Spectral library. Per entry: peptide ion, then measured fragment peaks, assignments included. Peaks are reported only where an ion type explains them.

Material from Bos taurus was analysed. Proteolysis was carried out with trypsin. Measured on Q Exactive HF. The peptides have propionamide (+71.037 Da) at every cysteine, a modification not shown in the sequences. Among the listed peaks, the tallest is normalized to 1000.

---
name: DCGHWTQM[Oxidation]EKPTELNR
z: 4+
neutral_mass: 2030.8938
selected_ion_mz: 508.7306
ions:
  158.093: 138  # y1-NH3
  159.092: 179  # imm(W)
  175.118: 864  # y1
  262.086: 278  # a2
  289.160: 170  # y2
  290.082: 89  # b2
  365.198: 275  # y6++
  402.246: 298  # y3
  484.164: 99  # b4
  531.290: 144  # y4
  567.285: 258  # y9++
  622.806: 84  # y10-NH3++
  623.304: 105  # y10-NH3++ iso1
  632.332: 194  # y5
  681.842: 90  # y11++
  682.346: 105  # y11++ iso1
  729.386: 1000  # y6
  774.879: 129  # y12++
  857.484: 215  # y7
Confidence: confident

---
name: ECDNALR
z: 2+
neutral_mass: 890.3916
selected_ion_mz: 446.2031
ions:
  84.045: 237  # imm(E-H2O)
  86.097: 1000  # imm(L/I)
  88.040: 97  # imm(D)
  102.055: 228  # a1
  112.087: 45  # imm(R-NH3)
  158.093: 45  # y1-NH3
  175.119: 470  # y1
  276.101: 75  # a2
  286.085: 141  # b2-H2O
  288.202: 165  # y2
  359.240: 172  # y3
  401.111: 57  # b3-H2O
  473.286: 209  # y4
  571.282: 80  # y5-NH3
  586.191: 60  # b5-H2O
  588.308: 376  # y5
Confidence: confident